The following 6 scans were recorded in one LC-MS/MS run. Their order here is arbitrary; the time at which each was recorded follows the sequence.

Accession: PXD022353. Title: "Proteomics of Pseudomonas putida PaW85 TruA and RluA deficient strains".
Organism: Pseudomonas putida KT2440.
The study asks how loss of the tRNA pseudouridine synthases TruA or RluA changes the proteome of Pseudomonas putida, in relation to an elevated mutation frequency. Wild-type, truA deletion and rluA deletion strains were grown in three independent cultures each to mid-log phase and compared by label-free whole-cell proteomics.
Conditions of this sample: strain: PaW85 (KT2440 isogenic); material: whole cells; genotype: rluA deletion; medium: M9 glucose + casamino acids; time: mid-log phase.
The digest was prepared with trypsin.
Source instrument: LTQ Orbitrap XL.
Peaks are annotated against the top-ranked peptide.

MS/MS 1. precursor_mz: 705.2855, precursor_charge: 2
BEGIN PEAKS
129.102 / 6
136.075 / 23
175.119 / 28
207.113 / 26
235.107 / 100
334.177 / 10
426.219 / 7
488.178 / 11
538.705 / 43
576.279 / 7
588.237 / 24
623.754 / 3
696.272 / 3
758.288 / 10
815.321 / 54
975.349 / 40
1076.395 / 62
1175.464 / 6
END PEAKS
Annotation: 175.119 (y(1)) | 426.219 (y(3)) | 815.321 (y(7)) | 975.349 (y(8)) | 488.178 (y(8)^2) | 1076.395 (y(9)) | 538.705 (y(9)^2) | 1175.464 (y(10)) | 588.237 (y(10)^2) | 623.754 (y(11)^2) | 235.107 (b(2)) | 334.177 (b(3)) | 207.113 (a(2)) | 136.075 (Imm-Y)
What it could be:
* YAVTC[+57.0215]GGC[+57.0215]DNHR | secure, 99%
RT (min): 36.9

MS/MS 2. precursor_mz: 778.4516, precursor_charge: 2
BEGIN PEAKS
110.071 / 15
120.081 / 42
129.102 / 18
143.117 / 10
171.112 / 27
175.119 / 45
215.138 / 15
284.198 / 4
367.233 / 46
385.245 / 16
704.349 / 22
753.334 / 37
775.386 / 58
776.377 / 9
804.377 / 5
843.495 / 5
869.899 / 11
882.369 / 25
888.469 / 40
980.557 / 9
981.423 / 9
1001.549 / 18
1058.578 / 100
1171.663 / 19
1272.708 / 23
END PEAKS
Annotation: 175.119 (y(1)) | 704.349 (y(5)) | 775.386 (y(6)) | 888.469 (y(7)) | 1001.549 (y(8)) | 1058.578 (y(9)) | 1171.663 (y(10)) | 1272.708 (y(11)) | 171.112 (b(2)) | 284.198 (b(3)) | 385.245 (b(4)) | 367.233 (b(4)-18) | 143.117 (a(2)) | 215.138 (IT internal)
What it could be:
* AVITLGLLAQQLC[+57.0215]R | secure, 99%
RT (min): 218.9

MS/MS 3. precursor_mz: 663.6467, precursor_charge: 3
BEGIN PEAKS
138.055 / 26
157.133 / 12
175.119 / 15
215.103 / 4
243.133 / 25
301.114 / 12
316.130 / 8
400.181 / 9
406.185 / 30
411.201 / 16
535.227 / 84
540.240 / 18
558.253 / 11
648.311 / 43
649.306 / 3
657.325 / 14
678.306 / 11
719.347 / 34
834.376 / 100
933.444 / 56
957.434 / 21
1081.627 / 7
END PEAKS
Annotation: 175.119 (y(1)) | 406.185 (y(3)) | 535.227 (y(4)) | 648.311 (y(5)) | 719.347 (y(6)) | 834.376 (y(7)) | 933.444 (y(8)) | 316.130 (b(2)) | 558.253 (b(4)) | 657.325 (b(5)) | 957.434 (b(8)) | 411.201 (b(3)-18) | 540.240 (b(4)-18) | 215.103 (DV internal) | 243.133 (LE internal) | 301.114 (GQD internal) | 400.181 (VGQD internal)
What it could be:
* EWLEVGQDVVDAIEAC[+57.0215]R | probable, 90%
RT (min): 249.0

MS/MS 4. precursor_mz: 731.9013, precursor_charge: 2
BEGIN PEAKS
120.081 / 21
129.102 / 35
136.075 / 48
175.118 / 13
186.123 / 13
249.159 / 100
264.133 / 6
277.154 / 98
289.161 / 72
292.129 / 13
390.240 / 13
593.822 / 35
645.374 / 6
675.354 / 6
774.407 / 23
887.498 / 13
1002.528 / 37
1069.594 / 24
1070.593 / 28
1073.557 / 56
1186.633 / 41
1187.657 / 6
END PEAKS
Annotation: 175.118 (y(1)) | 289.161 (y(2)) | 645.374 (y(5)) | 774.407 (y(6)) | 887.498 (y(7)) | 1002.528 (y(8)) | 1073.557 (y(9)) | 1186.633 (y(10)) | 593.822 (y(10)^2) | 675.354 (y(11)^2) | 277.154 (b(2)) | 390.240 (b(3)) | 249.159 (a(2)) | 136.075 (Imm-Y)
What it could be:
* LYLADLEIKDNR | secure, 99%
RT (min): 144.1

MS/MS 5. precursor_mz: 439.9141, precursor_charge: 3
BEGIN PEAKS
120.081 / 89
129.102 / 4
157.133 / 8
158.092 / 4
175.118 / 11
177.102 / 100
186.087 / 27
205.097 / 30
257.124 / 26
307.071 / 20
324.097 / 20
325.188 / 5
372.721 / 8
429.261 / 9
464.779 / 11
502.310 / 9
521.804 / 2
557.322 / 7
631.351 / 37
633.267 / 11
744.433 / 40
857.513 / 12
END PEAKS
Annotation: 175.118 (y(1)) | 502.310 (y(4)) | 631.351 (y(5)) | 744.433 (y(6)) | 372.721 (y(6)^2) | 857.513 (y(7)) | 429.261 (y(7)^2) | 464.779 (y(8)^2) | 521.804 (y(9)^2) | 557.322 (y(10)^2) | 205.097 (b(2)) | 158.092 (y(1)-17) | 177.102 (a(2)) | 186.087 (AN internal) | 257.124 (ANA internal) | 120.081 (Imm-F)
What it could be:
* GFANALIEQAKR | secure, 99%
RT (min): 124.5

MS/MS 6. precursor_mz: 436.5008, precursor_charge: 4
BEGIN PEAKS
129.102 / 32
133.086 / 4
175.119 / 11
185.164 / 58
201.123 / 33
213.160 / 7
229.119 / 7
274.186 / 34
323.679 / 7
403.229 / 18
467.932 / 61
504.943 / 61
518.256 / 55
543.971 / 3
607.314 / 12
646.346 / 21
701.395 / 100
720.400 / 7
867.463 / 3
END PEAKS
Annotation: 175.119 (y(1)) | 274.186 (y(2)) | 403.229 (y(3)) | 518.256 (y(4)) | 646.346 (y(5)) | 323.679 (y(5)^2) | 701.395 (y(11)^2) | 467.932 (y(11)^3) | 543.971 (y(13)^3) | 213.160 (b(2)) | 185.164 (a(2)) | 201.123 (VE-28 internal) | 229.119 (VE internal)
What it could be:
* LVEPLRELFKDEVR | secure, 99%
RT (min): 171.9